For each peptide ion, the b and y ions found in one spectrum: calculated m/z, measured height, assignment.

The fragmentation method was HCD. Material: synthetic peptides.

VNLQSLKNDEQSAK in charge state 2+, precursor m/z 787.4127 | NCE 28
147.113  250 "y1"
214.119  799 "b2"
218.150  180 "y2"
305.182  320 "y3"
327.203  420 "b3"
433.241  170 "y4"
455.261  180 "b4"
542.293  110 "b5"
560.286  50 "y10^2+"
562.283  380 "y5"
624.315  270 "y11^2+"
635.325  30 "b11^2+"
655.377  120 "b6"
677.310  140 "y6"
678.841  60 "b12^2+"
680.857  999 "y12^2+"
714.360  30 "b13^2+"
737.878  549 "y13^2+"
783.472  30 "b7"
791.353  679 "y7"
897.515  60 "b8"
919.448  559 "y8"
1012.542  230 "b9"
1032.532  310 "y9"
1119.564  839 "y10"
1141.585  140 "b10"
1247.623  280 "y11"
1269.643  80 "b11"
1356.675  90 "b12"
1360.707  140 "y12"
1427.713  120 "b13"

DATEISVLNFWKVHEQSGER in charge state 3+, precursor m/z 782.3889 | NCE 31
175.119  50 "y1"
187.071  180 "b2"
288.119  170 "b3"
361.183  20 "y3"
417.162  220 "b4"
421.691  30 "y7^2+"
448.215  50 "y4"
471.225  10 "y8^2+"
530.246  40 "b5"
535.273  40 "y9^2+"
576.274  70 "y5"
617.278  20 "b6"
628.313  80 "y10^2+"
701.847  90 "y11^2+"
702.862  20 "b12^2+"
705.316  110 "y6"
758.868  220 "y12^2+"
815.410  370 "y13^2+"
842.375  290 "y7"
864.944  220 "y14^2+"
908.460  999 "y15^2+"
941.444  210 "y8"
965.003  460 "y16^2+"
1021.503  40 "b18^2+"
1029.524  170 "y17^2+"
1069.538  130 "y9"
1080.048  110 "y18^2+"
1255.618  90 "y10"
1402.686  30 "y11"

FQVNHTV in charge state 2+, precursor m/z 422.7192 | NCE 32
110.071  599 "imm(H)"
118.086  100 "y1"
219.134  240 "y2"
276.134  999 "b2"
313.656  70 "b5^2+"
349.185  20 "y6^2+"
356.193  699 "y3"
364.180  20 "b6^2+"
375.203  50 "b3"
470.236  460 "y4"
489.246  50 "b4"
569.304  649 "y5"
626.305  50 "b5"
697.363  210 "y6"

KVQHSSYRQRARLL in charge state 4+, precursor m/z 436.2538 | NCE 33
417.242  30 "y10^3+"
462.929  200 "y11^3+"
499.943  340 "b12^3+"
505.615  589 "y12^3+"
538.328  20 "y8^2+"
538.638  999 "y13^3+"
581.844  30 "y9^2+"
625.360  70 "y10^2+"
693.889  80 "y11^2+"
749.411  30 "b12^2+"

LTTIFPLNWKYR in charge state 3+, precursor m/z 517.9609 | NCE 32
175.119  40 "y1"
215.139  450 "b2"
316.187  40 "b3"
326.682  20 "y4^2+"
338.182  80 "y2"
383.703  50 "y5^2+"
440.245  60 "y6^2+"
466.277  100 "y3"
488.772  999 "y7^2+"
562.306  919 "y8^2+"
618.848  60 "y9^2+"
652.357  140 "y4"
669.372  60 "y10^2+"
719.896  40 "y11^2+"
766.399  250 "y5"
879.484  160 "y6"
976.536  779 "y7"
1123.605  250 "y8"
1236.689  20 "y9"

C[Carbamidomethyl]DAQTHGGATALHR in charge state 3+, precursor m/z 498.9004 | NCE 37
156.593  30 "y2^2+"
175.119  370 "y1"
213.135  30 "y3^2+"
248.653  30 "y4^2+"
276.065  230 "b2"
299.177  30 "y5^2+"
312.178  220 "y2"
347.102  110 "b3"
391.717  40 "y8^2+"
425.262  220 "y3"
460.246  350 "y9^2+"
496.299  260 "y4"
510.770  120 "y10^2+"
574.800  20 "y11^2+"
597.347  170 "y5"
610.318  160 "y12^2+"
667.832  140 "y13^2+"
725.405  250 "y7"
782.427  999 "y8"
898.347  20 "b9"
919.486  200 "y9"
1020.533  100 "y10"

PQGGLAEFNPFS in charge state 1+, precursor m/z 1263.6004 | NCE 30
226.119  519 "b2"
253.118  40 "y2"
283.140  180 "b3"
340.162  360 "b4"
350.171  360 "y3"
453.246  420 "b5"
464.214  110 "y4"
524.283  500 "b6"
653.325  639 "b7"
800.394  609 "b8"
914.437  999 "b9"
1011.489  130 "b10"
1158.558  120 "b11"

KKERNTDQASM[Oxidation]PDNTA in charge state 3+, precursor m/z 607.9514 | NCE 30
129.102  120 "b2^2+"
191.103  290 "y2"
305.146  40 "y3"
436.733  150 "b7^2+"
500.762  100 "b8^2+"
517.225  110 "y5"
536.281  180 "b9^2+"
579.797  230 "b10^2+"
653.314  999 "b11^2+"
759.354  440 "b13^2+"
816.376  350 "b14^2+"
866.900  40 "b15^2+"
872.458  50 "b7"

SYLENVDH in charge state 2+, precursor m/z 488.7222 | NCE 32
156.077  689 "y1"
251.103  679 "b2"
271.104  879 "y2"
364.187  60 "b3"
370.172  160 "y3"
484.215  430 "y4"
613.258  709 "y5"
726.342  999 "y6"

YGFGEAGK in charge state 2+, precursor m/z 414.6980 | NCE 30
147.113  70 "y1"
204.134  240 "y2"
221.092  240 "b2"
275.171  390 "y3"
304.656  50 "y6^2+"
404.214  60 "y4"
461.235  460 "y5"
608.304  420 "y6"
665.325  999 "y7"